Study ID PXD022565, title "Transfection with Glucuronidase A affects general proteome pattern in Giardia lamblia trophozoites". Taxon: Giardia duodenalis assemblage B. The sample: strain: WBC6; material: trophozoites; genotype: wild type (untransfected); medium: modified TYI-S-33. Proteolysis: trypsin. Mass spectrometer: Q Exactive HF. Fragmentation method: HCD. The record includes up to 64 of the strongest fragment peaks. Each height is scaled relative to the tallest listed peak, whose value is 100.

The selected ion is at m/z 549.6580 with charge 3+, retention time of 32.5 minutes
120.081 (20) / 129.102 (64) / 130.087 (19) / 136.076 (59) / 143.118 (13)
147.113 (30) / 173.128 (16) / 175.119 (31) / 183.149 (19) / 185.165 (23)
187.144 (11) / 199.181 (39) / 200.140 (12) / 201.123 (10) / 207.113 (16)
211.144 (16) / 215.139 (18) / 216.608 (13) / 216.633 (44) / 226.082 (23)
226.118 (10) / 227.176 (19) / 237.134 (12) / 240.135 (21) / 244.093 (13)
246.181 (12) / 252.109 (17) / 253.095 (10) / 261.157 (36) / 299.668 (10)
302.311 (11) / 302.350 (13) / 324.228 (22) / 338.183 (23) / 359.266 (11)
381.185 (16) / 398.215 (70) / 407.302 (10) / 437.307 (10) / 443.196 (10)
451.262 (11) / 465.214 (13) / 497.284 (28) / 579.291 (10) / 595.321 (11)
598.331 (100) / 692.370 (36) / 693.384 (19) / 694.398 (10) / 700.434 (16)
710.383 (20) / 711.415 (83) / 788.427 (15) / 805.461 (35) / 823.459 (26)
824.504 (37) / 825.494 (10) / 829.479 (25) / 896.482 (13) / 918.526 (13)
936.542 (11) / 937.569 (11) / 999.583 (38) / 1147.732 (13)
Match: ENQKPLLLLTVHNK, 99%
Modifications: none | Formula: C74H127N21O21 | Error: +0.4 ppm | Cleavages seen: 10 of 13 | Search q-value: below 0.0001 | Precursor neutral mass: 1645.952 Da
Peak identities: 598.33: y5; 711.42: y6; 398.22: y3; 129.10: y1-18; 199.18: int(LL-28); 824.50: y7; 692.37: b6-18; 261.16: y2; 805.46: b7-18; 147.11: y1; 497.28: y4; 823.46: b7; 226.08: b2-18; 338.18: int(TVH); 324.23: int(PLL); 710.38: b6; 227.18: int(LL); 130.09: y1-17; 183.15: int(PL-28); 215.14: int(LT); 252.11: int(HN); 381.19: y3-17; 211.14: int(PL); 173.13: int(TV-28); 1147.73: y10; 244.09: b2; 237.13: int(VH); 937.57: y8; 936.54: b8; 187.14: int(LT-28); 201.12: int(TV); 299.67: y5^2+; 694.40: y6-17; 579.29: b5-18